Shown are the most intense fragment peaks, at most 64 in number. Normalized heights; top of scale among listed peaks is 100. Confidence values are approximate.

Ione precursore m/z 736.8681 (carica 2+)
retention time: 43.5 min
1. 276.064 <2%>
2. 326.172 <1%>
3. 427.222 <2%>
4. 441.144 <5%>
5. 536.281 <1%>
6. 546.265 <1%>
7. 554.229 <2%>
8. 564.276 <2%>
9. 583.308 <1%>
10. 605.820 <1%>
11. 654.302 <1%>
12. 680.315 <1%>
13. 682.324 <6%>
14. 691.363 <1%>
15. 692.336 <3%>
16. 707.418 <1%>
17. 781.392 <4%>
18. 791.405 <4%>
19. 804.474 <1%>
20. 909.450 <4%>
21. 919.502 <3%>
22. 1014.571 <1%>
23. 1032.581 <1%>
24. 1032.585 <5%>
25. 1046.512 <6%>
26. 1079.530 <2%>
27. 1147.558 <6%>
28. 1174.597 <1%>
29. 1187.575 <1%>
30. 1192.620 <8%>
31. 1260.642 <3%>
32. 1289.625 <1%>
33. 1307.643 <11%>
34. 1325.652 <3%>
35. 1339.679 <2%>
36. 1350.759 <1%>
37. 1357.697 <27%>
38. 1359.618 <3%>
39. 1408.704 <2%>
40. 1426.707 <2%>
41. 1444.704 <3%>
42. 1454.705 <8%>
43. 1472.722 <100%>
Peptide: DPLTHQVKIC(cam)DF
Conf.: 50%
Lower-ranked matches: DPLTHQVKLC(cam)DF 50%
Neutral mass: 1471.722 Da
Matched peaks, assuming the first: 276.06 internal-C(cam)D; 326.17 b3; 427.22 b4; 441.14 y3; 536.28 a5; 546.27 b5-H2O; 554.23 y4; 564.28 b5; 682.32 y5; 692.34 b6; 781.39 y6; 791.41 b7; 909.45 y7; 919.50 b8; 1014.57 b9-H2O; 1032.59 b9; 1046.51 y8; 1147.56 y9; 1174.60 b10-H2O; 1192.62 b10; 1260.64 y10; 1289.63 b11-H2O; 1307.64 b11; 1339.68 y11-H2O; 1357.70 y11; 1472.72 precursor

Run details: Sample organism: Arabidopsis thaliana. The proteins were cleaved with chymotrypsin.